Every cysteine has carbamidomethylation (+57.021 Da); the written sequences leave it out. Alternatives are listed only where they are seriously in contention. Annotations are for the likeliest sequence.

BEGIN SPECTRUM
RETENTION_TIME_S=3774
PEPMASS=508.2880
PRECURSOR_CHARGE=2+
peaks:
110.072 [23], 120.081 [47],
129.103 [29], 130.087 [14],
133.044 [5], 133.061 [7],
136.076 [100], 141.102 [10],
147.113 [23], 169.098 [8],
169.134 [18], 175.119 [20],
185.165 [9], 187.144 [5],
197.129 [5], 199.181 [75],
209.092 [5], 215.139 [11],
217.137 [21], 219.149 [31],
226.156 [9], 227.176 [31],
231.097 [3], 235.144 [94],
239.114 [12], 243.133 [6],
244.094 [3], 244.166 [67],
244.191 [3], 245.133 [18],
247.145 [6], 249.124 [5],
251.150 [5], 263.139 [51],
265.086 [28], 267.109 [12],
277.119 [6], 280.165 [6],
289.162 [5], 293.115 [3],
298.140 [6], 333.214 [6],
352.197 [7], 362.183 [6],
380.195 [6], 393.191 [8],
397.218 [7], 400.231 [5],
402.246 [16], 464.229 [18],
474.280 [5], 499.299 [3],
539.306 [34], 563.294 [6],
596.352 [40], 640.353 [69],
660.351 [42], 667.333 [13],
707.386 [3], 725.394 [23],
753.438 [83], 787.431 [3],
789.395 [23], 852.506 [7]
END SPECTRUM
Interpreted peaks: imm H (110.07), imm Y (136.08), y1 (175.12), int. IT-CO (187.14), int. IT-H2O (197.13), int. IT (215.14), a2 (235.14), int. TH (239.11), int. HL (251.15), b2 (263.14), y2 (289.16), int. ITH (352.20), y3 (402.25), y4 (539.31), y5 (640.35), y6 (753.44), y7 (852.51)
Peptide: YVITHLNR
Posterior probability: 99%
PTMs: none | Chemical formula: C46H74N14O12 | Monoisotopic mass: 1014.5611 Da | Explained intensity: 43% | Bonds covered: 7 of 7 | Protein: Rho GTPase-activating protein 5 (ARHGAP5, Q13017) | Organism: Homo sapiens

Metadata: The sample material stems from Homo sapiens. Experimental condition: strain: HEK293T; material: cells; method: Q Exactive, data-dependent MS/MS. Proteins were proteolysed with trypsin. The method of fragmentation was HCD.